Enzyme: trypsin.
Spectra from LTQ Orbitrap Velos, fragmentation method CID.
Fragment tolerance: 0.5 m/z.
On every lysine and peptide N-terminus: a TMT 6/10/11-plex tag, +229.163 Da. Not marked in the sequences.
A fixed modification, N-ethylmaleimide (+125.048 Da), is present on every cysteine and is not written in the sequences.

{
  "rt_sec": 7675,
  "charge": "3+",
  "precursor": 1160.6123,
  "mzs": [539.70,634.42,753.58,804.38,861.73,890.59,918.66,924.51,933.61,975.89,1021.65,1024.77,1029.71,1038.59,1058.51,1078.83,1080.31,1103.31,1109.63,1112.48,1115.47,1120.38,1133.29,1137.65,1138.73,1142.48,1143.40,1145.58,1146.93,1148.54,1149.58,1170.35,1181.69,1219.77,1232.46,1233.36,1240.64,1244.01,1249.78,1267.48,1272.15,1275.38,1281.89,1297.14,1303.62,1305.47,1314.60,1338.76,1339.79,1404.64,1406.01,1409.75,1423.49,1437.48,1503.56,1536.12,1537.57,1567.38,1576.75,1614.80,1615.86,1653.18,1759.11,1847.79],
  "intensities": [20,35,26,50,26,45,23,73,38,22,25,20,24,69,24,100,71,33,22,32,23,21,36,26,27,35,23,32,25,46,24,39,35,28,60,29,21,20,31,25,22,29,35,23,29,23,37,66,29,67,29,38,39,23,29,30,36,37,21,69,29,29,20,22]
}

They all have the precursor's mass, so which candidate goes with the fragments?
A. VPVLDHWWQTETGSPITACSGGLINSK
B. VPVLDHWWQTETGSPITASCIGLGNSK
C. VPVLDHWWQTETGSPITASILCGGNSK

It is B, VPVLDHWWQTETGSPITASCIGLGNSK.

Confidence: confident, 99%
Peak identities: y4 = 634.42 | b5 = 753.58 | y6 = 804.38 | b12(2+) = 861.73 | b14-H2O(2+) = 924.51 | b14(2+) = 933.61 | b16-H2O(2+) = 1029.71 | b16(2+) = 1038.59 | b7-H2O = 1058.51 | y19(2+) = 1109.63 | b18-H2O(2+) = 1115.47 | y8 = 1145.58 | y9 = 1232.46 | y9 iso1 = 1233.36 | b20(2+) = 1281.89 | y10 = 1303.62 | b21(2+) = 1338.76 | y11 = 1404.64 | b23(2+) = 1423.49 | y26(2+) = 1576.75 | y13 = 1614.80 | y13 iso1 = 1615.86 | b14-H2O = 1847.79